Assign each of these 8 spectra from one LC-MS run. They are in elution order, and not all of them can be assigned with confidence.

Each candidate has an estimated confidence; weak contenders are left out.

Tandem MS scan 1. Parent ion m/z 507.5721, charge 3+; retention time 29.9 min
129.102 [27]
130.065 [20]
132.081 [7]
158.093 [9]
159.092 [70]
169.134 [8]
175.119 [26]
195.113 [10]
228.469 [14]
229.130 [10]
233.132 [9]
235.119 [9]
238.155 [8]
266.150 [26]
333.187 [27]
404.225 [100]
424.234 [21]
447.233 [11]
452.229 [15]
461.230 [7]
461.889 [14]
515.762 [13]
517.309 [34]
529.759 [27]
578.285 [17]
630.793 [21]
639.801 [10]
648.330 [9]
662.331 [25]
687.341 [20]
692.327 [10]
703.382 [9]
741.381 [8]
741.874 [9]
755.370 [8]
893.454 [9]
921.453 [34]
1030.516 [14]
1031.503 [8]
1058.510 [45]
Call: M(ox)LGEEEEAVGERR
Assignment confidence: probable
Annotated peaks:
175.119	y1
630.793	y11++
687.341	y12++
158.093	y1-NH3
233.132	a2

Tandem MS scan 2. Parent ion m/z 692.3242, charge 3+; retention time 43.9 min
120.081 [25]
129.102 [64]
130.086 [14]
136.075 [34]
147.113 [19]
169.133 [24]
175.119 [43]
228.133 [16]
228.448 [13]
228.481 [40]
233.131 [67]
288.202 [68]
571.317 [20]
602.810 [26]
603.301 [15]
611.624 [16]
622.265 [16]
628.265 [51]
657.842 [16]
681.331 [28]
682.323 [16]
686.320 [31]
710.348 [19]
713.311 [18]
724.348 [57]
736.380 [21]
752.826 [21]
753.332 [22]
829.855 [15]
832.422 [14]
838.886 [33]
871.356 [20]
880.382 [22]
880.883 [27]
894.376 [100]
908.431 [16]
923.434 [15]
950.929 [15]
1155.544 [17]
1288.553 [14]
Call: (ac)-AERGGDGGESERFNPGELR
Assignment confidence: probable
Annotated peaks:
894.376	b17++
288.202	y2
724.348	y13++
628.265	b6
175.119	y1
838.886	y16++
686.320	p-H2O+++
602.810	y10++
120.081	F immonium
753.332	b14++ iso1
752.826	b14++
571.317	y5
871.356	b9
908.431	y17-NH3++
611.624	y17+++
622.265	b12++
829.855	b16++
950.929	b18++
832.422	y7

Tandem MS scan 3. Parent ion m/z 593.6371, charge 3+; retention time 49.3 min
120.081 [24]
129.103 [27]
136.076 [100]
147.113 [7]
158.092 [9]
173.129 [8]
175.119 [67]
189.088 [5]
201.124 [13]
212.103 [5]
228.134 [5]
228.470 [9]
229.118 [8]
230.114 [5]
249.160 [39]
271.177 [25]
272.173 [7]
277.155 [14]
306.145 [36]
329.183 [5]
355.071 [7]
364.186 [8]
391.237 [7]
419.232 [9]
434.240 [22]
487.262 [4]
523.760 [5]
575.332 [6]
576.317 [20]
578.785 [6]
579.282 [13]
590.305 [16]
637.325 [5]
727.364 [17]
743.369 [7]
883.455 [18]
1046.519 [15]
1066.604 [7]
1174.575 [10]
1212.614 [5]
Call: YLQTVQYGVHGNFPR
Assignment confidence: confident
Annotated peaks:
136.076	Y immonium
175.119	y1
249.160	a2
120.081	F immonium
883.455	y8
727.364	y6
590.305	y5
1046.519	y9
277.155	b2
579.282	y10-NH3++
201.124	TV internal
1174.575	y10
158.092	y1-NH3
173.129	TV-CO internal
364.186	y6++
272.173	y2
743.369	y13-NH3++
212.103	QT-H2O internal
523.760	y9++
329.183	QTV internal
228.134	VQ internal
230.114	QT internal
637.325	y11++

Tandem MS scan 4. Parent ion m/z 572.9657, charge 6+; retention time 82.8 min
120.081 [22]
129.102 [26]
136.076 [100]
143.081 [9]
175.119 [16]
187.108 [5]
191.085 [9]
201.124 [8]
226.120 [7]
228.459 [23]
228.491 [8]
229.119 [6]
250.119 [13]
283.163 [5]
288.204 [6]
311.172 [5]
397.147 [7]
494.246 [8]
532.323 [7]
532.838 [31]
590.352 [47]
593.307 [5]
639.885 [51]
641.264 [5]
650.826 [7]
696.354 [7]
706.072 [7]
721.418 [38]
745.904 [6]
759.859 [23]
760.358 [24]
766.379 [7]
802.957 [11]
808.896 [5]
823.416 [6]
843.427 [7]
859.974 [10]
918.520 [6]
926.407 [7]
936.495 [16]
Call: SMKFVDGLMIHSGDPVNYYVDTAVRHVLLR
Assignment confidence: probable
Annotated peaks:
136.076	Y immonium
639.885	y11++
590.352	y10++
721.418	y12++
532.838	y9++
760.358	b14++ iso1
759.859	b14++
120.081	F immonium
175.119	y1
802.957	y13++
859.974	y14++
191.085	a2
494.246	b4
397.147	HSGD internal
288.204	y2
311.172	PVN internal
593.307	b5

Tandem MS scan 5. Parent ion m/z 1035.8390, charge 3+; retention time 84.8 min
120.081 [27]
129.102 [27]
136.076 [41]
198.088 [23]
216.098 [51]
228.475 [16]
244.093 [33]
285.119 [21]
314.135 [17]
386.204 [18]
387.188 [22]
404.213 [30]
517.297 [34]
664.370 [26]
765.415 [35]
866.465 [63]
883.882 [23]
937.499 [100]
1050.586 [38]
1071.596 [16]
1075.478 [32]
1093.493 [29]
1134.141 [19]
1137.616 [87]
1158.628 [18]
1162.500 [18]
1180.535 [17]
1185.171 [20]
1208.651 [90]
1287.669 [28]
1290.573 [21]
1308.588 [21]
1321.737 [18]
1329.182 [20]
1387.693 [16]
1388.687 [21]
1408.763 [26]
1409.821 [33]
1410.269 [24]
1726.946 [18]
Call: ETTYQFHSVSQSSSQSLASLATTFLQEK
Assignment confidence: confident
Annotated peaks:
937.499	y8
1208.651	y11
1137.616	y10
866.465	y7
216.098	SQ internal
136.076	Y immonium
1050.586	y9
765.415	y6
517.297	y4
1075.478	b9-H2O
404.213	y3
1093.493	b9
120.081	F immonium
129.102	y1-H2O
664.370	y5
1408.763	y13
883.882	b16-H2O++
198.088	SQ-H2O internal
387.188	y3-NH3
1290.573	b11-H2O
1308.588	b11
1162.500	b10-H2O
386.204	y3-H2O
1321.737	y12
314.135	b3-H2O
1180.535	b10
1387.693	y25++

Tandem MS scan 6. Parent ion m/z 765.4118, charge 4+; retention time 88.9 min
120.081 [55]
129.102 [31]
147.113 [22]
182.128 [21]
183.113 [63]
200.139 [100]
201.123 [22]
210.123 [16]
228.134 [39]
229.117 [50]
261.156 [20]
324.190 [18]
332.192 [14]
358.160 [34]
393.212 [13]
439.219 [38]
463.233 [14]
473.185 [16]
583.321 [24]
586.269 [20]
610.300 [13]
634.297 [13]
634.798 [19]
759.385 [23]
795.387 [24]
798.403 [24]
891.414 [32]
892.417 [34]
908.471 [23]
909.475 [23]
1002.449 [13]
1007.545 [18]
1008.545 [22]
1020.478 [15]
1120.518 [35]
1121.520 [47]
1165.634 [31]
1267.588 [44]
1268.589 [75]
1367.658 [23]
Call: QAEQLVFPLEKEEPAIAPIEHVLSGWK
Assignment confidence: possible
Annotated peaks:
120.081	F immonium
1165.634	y10
129.102	y1-H2O
798.403	b7-H2O
583.321	y10++
909.475	b25+++
147.113	y1
1008.545	b9-H2O

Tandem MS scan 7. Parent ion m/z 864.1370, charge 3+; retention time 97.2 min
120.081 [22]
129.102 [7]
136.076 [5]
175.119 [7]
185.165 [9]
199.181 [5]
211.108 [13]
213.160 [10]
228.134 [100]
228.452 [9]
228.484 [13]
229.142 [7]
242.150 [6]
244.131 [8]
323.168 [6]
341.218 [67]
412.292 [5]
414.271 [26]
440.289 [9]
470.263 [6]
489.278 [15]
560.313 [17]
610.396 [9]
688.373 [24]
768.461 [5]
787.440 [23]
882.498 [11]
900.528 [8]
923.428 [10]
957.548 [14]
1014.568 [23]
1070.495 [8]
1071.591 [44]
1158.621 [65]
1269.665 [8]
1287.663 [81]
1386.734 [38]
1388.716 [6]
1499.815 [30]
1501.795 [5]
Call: IIPPQPM(ox)EGLGFLDALNSAPVPGIK
Assignment confidence: possible
Annotated peaks:
341.218	y7++
414.271	y4
120.081	F immonium
882.498	y9
610.396	y6
129.102	y1-H2O
199.181	a2
768.461	y8

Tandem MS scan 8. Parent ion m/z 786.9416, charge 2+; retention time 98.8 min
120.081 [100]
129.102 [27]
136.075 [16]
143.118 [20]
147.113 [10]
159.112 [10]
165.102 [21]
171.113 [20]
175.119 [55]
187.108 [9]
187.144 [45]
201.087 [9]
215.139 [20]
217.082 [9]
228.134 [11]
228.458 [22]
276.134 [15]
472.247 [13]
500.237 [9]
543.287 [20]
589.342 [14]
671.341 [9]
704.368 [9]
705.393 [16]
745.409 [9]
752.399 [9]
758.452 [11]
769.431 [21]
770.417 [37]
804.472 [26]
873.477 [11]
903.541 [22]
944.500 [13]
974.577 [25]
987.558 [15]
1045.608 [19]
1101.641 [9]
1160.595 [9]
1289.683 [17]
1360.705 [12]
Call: AVLDEAAVVLQAAFR
Assignment confidence: confident
Annotated peaks:
120.081	F immonium
175.119	y1
804.472	y7
974.577	y9
903.541	y8
143.118	a2
171.113	b2
1045.608	y10
1289.683	y12
201.087	EA internal

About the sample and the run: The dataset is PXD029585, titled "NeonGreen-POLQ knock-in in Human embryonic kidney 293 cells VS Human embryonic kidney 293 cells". Source organism: Homo sapiens. Experimental condition: strain: HEK-293T; material: nuclear extract; extract: mNeonGreen-Trap immunoprecipitation. Proteins were proteolysed with trypsin. Acquired on Orbitrap Exploris 480 with HCD.